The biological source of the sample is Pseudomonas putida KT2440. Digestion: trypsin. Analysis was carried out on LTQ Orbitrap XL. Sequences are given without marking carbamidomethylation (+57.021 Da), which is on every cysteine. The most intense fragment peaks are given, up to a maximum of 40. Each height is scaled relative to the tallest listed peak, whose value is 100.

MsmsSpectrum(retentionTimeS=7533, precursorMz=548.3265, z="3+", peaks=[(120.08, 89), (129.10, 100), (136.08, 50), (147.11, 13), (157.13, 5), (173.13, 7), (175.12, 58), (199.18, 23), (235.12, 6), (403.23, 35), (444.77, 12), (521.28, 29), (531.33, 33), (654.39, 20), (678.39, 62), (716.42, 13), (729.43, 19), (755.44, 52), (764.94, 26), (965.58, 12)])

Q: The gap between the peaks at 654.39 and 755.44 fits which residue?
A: Here the gap is 101.05, a match for threonine (T) with its residue mass of 101.05.

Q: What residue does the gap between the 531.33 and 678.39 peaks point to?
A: Measured gap 147.06 versus residue mass 147.07: a match to phenylalanine (F).

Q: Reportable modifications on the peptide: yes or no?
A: No reportable modification.

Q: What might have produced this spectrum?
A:
1. LLVRGDTPLFKVER (90%)

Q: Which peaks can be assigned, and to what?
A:
120.08 → imm F
678.39 → y5
175.12 → y1
755.44 → b7
403.23 → y3
531.33 → y4
199.18 → a2
654.39 → b6
444.77 → y7++
965.58 → b9

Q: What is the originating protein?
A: Metal ion transporter (PP_5322, Q88C61), residues 375 to 388.

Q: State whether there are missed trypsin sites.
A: After R4 and K11; 2 in total.

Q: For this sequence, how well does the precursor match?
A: +0.6 ppm, based on a calculated m/z of 548.3262.